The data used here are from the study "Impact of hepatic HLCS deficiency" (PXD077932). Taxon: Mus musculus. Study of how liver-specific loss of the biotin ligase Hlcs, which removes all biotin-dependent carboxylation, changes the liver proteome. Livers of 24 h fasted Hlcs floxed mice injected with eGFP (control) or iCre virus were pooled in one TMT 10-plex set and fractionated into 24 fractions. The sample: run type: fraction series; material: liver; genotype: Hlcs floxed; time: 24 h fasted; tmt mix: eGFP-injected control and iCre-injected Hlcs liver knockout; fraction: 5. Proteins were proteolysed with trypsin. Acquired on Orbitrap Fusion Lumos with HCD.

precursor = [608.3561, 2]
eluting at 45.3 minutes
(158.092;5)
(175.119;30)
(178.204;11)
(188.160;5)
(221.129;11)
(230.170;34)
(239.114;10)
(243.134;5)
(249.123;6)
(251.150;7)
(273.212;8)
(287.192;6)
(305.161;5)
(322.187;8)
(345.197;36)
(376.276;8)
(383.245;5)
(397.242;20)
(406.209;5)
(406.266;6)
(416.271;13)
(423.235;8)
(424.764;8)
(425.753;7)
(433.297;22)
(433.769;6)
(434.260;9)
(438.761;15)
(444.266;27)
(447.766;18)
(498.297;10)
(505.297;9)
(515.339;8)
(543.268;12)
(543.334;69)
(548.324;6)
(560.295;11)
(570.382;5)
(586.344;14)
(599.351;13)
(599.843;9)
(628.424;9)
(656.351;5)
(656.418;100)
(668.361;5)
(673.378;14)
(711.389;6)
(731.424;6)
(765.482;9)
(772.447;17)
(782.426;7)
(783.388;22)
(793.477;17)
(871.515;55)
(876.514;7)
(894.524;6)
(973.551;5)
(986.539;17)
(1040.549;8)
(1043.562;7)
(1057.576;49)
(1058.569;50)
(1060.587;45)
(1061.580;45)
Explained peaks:
- y1 +R, 175.12
- y2 +F, 322.19
- y3 +T, 423.24
- y4 +H, 560.30
- y5 +L, 673.38
- y6 +V, 772.45
- y7 +V, 871.52
- b1 +(+229.16)-D, 345.20
- b2 +V, 444.27
- b3 +V, 543.33
- b4 +L, 656.42
- b5 +H, 793.48
- b5^2, 397.24
- b6 +T, 894.52
- b6^2, 447.77
- y1-NH3, 158.09
- y2-NH3, 305.16
- y3-NH3, 406.21
- y4-NH3, 543.27
- y5-NH3, 656.35
- b6-H2O, 876.51
- b6-H2O^2, 438.76
- a2, 416.27
- a3, 515.34
- a4, 628.42
- a5, 765.48
- prec-H2O^2, 599.35
- prec-NH3^2, 599.84
- internal TF-CO, 221.13
- internal HT, 239.11
- internal TF, 249.12
- internal LH, 251.15
- intact tag, 230.17
Top candidate: (+229.16)-DVVLHTFR (0.99)
Formula: C53[13C]4H91N14[15N]O14
Precursor error: +0.2 ppm
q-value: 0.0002
Source protein: Haloacid dehalogenase-like hydrolase domain-containing protein 3 (Hdhd3, Q9CYW4)
Position in protein: 77-84
Protein's organism: Mus musculus
Measured neutral mass: 1214.698 Da
Order not fixed by the main ion series: none